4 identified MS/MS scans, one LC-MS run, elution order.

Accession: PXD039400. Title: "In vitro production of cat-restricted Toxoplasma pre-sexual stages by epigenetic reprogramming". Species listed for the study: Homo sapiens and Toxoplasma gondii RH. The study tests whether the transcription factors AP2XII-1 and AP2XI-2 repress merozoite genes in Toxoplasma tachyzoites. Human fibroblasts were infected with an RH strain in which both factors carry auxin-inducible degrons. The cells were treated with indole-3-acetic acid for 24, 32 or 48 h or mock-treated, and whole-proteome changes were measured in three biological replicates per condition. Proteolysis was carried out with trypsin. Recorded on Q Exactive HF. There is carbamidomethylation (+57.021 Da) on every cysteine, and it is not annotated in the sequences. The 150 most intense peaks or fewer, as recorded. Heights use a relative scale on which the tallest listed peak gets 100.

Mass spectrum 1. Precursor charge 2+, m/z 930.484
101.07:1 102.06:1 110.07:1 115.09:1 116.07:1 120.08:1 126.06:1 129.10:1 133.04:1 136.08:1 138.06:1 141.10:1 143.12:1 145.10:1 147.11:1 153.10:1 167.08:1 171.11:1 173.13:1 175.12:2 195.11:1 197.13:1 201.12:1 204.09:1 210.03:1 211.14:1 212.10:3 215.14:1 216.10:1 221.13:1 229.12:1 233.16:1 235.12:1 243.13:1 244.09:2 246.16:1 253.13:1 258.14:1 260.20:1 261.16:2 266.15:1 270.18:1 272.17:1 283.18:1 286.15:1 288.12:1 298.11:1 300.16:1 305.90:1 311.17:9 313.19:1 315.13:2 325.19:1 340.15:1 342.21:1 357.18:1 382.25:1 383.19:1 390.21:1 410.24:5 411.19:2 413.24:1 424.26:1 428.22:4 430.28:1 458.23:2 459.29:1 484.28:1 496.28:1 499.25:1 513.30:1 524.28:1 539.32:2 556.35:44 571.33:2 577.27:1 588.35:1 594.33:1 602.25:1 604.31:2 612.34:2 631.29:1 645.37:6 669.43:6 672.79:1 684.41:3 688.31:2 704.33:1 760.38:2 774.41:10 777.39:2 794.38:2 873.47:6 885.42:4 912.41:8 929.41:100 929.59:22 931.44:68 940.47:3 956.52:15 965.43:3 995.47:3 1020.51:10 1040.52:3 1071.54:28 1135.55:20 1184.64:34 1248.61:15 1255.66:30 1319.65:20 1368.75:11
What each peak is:
1184.64,y12-CH4SO
1255.66,y13-CH4SO
1071.54,y11-CH4SO
1135.55,y11
1319.65,y13
956.52,y10-CH4SO
1368.75,y14-CH4SO
774.41,y8
1020.51,y10
645.37,y7
428.22,b4
411.19,b4-NH3
571.33,y6-NH3
175.12,y1
315.13,internal-AQD
612.34,b6
300.16,internal-DLA
588.35,y6
413.24,internal-DLAL
524.28,b5-NH3
594.33,b6-H2O
430.28,y4
357.18,internal-QDL
246.16,y2
313.19,b3
101.07,imm(Q)
216.10,internal-GSA
102.06,imm(E)
Candidate: LAQDLALDM[+15.9949]VEGSAALAR
Posterior probability: 0.98
Theoretical neutral mass: 1858.9459 Da
Matched intensity: 36%
Backbone bonds with an ion: 12 of 17
Measured neutral mass: 1858.953 Da

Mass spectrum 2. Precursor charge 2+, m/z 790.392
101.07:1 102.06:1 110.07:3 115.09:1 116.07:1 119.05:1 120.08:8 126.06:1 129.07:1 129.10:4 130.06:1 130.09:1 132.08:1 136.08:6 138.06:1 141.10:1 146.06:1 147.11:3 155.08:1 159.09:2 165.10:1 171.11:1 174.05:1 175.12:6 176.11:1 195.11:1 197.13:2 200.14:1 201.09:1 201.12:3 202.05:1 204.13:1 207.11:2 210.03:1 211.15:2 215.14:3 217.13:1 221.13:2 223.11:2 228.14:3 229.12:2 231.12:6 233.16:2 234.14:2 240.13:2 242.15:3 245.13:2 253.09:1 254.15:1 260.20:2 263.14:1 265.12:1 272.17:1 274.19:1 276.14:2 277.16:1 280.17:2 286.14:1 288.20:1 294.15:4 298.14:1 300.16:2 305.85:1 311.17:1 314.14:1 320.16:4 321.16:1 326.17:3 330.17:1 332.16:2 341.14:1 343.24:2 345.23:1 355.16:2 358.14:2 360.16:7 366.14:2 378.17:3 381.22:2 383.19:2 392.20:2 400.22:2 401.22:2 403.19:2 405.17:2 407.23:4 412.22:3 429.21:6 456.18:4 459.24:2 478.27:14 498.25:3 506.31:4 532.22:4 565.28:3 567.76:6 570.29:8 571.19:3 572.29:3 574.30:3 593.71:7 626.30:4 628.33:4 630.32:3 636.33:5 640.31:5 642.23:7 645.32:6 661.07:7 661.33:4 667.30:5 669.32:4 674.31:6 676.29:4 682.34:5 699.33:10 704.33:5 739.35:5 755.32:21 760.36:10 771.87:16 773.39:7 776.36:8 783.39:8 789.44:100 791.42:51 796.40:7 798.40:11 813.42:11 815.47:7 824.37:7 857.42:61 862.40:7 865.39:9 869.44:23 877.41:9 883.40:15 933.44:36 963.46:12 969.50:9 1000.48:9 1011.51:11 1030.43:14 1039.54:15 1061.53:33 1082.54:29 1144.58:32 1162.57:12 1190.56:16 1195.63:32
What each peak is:
933.44,y7
869.44,y7-CH4SO
798.40,y6-CH4SO
699.33,y5
570.29,y4
120.08,imm(F)
862.40,y6
360.16,b3-H2O
231.12,b2-H2O
136.08,imm(Y)
129.10,y1-H2O
294.15,y2
407.23,y3
378.17,b3
147.11,y1
343.24,y3-CH4SO
276.14,y2-H2O
221.13,a2
130.09,y1-NH3
102.06,imm(E)
Candidate: FTEVAVAYEYLM[+15.9949]K
Posterior probability: 0.90
Theoretical neutral mass: 1578.7640 Da
Matched intensity: 15%
Backbone bonds with an ion: 8 of 12
Measured neutral mass: 1578.769 Da

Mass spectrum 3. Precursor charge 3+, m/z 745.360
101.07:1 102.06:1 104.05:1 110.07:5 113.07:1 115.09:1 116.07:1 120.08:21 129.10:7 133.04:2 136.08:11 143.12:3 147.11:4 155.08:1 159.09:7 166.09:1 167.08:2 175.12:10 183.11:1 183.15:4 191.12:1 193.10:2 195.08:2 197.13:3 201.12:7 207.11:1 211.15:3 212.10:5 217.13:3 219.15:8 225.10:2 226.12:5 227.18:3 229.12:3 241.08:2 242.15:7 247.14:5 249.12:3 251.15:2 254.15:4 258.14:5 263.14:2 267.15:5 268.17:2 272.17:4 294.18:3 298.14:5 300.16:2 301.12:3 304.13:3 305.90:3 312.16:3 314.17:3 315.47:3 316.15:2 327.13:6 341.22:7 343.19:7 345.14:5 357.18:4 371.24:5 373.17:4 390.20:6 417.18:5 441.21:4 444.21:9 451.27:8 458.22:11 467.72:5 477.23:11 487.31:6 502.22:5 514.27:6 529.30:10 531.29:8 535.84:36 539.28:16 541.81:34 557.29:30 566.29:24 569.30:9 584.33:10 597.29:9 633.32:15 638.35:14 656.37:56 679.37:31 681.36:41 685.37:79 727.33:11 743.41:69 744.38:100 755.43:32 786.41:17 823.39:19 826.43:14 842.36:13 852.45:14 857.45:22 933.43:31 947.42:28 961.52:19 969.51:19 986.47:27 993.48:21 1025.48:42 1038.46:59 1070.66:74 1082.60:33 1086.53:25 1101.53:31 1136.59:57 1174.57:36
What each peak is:
1174.57,y12
933.43,y9
947.42,b9
120.08,imm(F)
633.32,y6
477.23,y4
458.22,y9-H2O(2+)
129.10,y1-H2O
390.20,y3
258.14,y2-NH3
373.17,y3-NH3
147.11,y1
301.12,b3
102.06,imm(E)
101.07,imm(Q)
Candidate: ANDAFEDALLAAVNADGVSDQK
Posterior probability: 0.90
Theoretical neutral mass: 2233.0499 Da
Matched intensity: 12%
Backbone bonds with an ion: 8 of 21
Measured neutral mass: 2233.058 Da

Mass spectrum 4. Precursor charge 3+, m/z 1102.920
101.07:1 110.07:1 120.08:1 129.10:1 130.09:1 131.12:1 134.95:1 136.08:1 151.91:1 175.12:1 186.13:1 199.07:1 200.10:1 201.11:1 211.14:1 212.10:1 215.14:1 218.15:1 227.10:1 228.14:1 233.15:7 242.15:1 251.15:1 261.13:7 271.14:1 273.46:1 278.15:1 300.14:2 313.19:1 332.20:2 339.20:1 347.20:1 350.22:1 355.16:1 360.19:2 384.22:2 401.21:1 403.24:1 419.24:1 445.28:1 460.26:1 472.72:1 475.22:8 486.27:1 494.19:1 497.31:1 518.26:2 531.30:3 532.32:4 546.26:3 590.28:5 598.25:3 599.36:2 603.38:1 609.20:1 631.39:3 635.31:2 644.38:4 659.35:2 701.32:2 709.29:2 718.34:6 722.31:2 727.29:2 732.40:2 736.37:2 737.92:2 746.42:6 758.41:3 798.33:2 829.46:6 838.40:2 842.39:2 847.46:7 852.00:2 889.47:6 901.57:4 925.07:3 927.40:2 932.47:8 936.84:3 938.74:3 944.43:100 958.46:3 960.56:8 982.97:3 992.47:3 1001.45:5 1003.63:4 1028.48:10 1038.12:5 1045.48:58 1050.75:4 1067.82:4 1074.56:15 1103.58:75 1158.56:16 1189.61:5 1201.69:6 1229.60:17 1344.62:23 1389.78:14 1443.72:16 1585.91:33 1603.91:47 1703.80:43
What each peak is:
944.43,y8
1045.48,y9
1603.91,b15
1703.80,y15
1585.91,b15-H2O
1344.62,y12
1229.60,y11
1158.56,y10
1443.72,y13
1389.78,b13
475.22,internal-PYVD
718.34,y6
590.28,y5
644.38,b6
546.26,internal-PYVDA
631.39,internal-PLAHLV
531.30,b5
598.25,internal-PEQNE
727.29,internal-PEQNEE
927.40,y8-NH3
360.19,internal-PYV
701.32,y6-NH3
384.22,internal-LAQA
332.20,b3
355.16,internal-PEQ
313.19,internal-LAQ
460.26,b4
271.14,internal-AQA
472.72,y8(2+)
419.24,internal-PLAH
120.08,imm(F)
211.14,internal-LP
200.10,internal-AQ
347.20,y3
218.15,y2
227.10,internal-PE
215.14,internal-TL
251.15,internal-HL
201.11,internal-AQ iso1
136.08,imm(Y)
129.10,y1-H2O
130.09,y1-NH3
101.07,imm(Q)
110.07,imm(H)
Candidate: FLAQALPLAHLVDTLPYVDALTPEQNEEAK
Posterior probability: 0.90
Theoretical neutral mass: 3305.7184 Da
Matched intensity: 62%
Backbone bonds with an ion: 16 of 29
Measured neutral mass: 3305.738 Da